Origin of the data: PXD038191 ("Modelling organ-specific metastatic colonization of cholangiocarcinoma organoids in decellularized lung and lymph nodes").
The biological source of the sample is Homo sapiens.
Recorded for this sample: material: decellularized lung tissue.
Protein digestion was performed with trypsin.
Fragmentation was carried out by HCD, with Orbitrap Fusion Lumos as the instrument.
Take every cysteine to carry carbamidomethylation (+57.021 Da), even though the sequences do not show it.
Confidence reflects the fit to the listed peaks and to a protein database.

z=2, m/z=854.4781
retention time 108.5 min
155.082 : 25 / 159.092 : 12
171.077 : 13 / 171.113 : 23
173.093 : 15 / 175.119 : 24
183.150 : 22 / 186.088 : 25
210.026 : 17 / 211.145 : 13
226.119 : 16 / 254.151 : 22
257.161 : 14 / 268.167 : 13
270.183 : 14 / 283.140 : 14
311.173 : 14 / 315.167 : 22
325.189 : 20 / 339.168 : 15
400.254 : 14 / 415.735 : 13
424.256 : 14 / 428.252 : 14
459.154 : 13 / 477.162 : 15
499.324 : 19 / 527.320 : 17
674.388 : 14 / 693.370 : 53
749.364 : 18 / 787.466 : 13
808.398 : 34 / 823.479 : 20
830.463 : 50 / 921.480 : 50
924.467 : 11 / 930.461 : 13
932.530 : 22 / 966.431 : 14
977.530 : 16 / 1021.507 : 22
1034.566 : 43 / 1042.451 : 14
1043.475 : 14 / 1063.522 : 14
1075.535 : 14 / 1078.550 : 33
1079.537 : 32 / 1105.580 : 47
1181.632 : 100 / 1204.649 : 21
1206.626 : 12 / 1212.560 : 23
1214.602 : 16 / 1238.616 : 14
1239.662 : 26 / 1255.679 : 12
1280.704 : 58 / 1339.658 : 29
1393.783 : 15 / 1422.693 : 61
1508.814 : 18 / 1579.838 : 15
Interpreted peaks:
- 175.12: y1
- 315.17: b3
- 400.25: a4
- 428.25: b4
- 499.32: a5
- 527.32: b5
- 674.39: b6
- 693.37: y6
- 787.47: b7
- 808.40: y7
- 921.48: y8
- 1034.57: y9
- 1181.63: y10
- 1280.70: y11
- 1393.78: y12
- 1508.81: y13
- 1579.84: y14
Shortlist:
- KADIVFLLDGSINFR - 0.99
PTMs: none
Calculated monoisotopic mass: 1706.9356 Da
Error: +3.6 ppm
Matched intensity: 36%
Source protein: Collagen alpha-3(VI) chain (COL6A3, P12111)
Measured neutral mass: 1706.942 Da